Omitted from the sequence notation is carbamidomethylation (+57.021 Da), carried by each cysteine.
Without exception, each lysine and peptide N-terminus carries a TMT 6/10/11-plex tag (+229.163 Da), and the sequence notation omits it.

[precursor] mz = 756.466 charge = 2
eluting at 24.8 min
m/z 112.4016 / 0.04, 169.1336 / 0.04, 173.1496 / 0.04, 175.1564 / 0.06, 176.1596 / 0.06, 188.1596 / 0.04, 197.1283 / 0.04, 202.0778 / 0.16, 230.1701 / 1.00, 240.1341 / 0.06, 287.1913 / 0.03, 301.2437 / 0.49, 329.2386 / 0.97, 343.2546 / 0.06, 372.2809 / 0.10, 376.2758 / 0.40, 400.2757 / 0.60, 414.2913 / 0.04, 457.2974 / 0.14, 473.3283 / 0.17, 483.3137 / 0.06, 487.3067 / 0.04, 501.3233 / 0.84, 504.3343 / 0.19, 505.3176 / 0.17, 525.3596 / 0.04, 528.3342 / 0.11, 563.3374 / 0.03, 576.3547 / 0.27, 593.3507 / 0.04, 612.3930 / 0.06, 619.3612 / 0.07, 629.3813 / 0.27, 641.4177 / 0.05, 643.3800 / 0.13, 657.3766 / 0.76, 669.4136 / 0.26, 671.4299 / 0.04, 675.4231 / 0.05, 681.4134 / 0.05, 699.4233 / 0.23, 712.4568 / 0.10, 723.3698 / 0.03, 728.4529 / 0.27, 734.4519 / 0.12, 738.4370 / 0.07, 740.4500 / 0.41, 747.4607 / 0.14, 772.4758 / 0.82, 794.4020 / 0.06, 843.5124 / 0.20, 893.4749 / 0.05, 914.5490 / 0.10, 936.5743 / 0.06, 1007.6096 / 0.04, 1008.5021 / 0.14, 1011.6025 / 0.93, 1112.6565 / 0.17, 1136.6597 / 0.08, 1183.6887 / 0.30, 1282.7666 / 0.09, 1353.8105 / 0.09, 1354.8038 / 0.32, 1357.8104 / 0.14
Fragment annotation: int. PV-CO at 169.1336, int. PV at 197.1283, tag ion at 230.1701, int. PAA at 240.1341, a1 at 301.2437, b1 at 329.2386, a2 at 372.2809, y1 at 376.2758, b2 at 400.2757, a3 at 473.3283, b3-H2O at 483.3137, y2-H2O at 487.3067, b3 at 501.3233, y2 at 505.3176, y3 at 576.3547, a5 at 641.4177, b5 at 669.4136, y4 at 675.4231, a6 at 712.4568, b6 at 740.4500, precursor-H2O++ at 747.4607, y5 at 772.4758, y6 at 843.5124, y7 at 914.5490, b8 at 936.5743, b9 at 1007.6096, y8 at 1011.6025, y9 at 1112.6565, b10 at 1136.6597, y10 at 1183.6887
Best hit: VATPAAPVAEK [0.50]; VATPAAVPAEK [0.25]
Precursor neutral mass: 1510.917 Da

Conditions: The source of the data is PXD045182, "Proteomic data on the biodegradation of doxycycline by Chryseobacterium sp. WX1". Sample source (organism): Chryseobacterium sp. P567. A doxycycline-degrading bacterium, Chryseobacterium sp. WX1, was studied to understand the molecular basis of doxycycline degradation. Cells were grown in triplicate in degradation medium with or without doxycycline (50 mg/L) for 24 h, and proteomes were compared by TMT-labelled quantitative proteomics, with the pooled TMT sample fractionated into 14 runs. Conditions of this sample: strain: WX1; material: cells; time: 24 h; medium: doxycycline degradation medium. Proteins were subjected to digestion with trypsin. The peptide ions were fragmented by HCD; the mass spectrometer was Orbitrap Exploris 480.